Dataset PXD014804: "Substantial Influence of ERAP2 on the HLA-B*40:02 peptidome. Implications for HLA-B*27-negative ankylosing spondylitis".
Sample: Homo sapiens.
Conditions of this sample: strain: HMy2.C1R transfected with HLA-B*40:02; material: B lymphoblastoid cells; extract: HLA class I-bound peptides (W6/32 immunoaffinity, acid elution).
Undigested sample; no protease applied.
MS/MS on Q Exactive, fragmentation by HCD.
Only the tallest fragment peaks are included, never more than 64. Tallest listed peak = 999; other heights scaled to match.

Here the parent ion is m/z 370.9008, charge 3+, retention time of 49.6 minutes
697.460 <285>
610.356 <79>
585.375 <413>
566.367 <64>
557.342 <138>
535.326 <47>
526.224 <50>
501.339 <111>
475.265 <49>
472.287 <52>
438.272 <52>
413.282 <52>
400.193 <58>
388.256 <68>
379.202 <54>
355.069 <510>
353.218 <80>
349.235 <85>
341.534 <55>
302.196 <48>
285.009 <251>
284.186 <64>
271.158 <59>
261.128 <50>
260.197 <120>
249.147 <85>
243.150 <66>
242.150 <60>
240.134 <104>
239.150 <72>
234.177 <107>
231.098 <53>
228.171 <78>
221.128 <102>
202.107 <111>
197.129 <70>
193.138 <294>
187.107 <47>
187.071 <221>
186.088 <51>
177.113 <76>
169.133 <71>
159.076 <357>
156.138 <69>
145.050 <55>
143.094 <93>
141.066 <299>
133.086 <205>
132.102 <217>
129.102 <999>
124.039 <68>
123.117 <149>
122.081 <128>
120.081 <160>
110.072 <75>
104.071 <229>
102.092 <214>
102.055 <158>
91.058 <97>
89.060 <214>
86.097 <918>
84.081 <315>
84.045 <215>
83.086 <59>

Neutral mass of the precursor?
Using (m/z − 1.00728) × 3, the mass is 1109.681 Da.

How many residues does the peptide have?
The peptide is 10 residues long.

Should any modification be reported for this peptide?
The answer is no.

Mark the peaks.
- 84.045: E-H2O immonium
- 84.081: K-NH3 immonium
- 86.097: L/I immonium
- 102.055: E immonium
- 132.102: y1
- 159.076: a2
- 187.071: b2
- 260.197: y2
- 349.235: y6 2+
- 353.218: b7-H2O 2+
- 388.256: y3
- 413.282: y7 2+
- 438.272: int PVLQ
- 501.339: y4
- 566.367: int PVLQK
- 610.356: b6
- 697.460: y6

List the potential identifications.
GEVKPVLQKL
Conf.: almost certain, 99%

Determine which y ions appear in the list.
y1, y2, y3, y4, y6 and y7.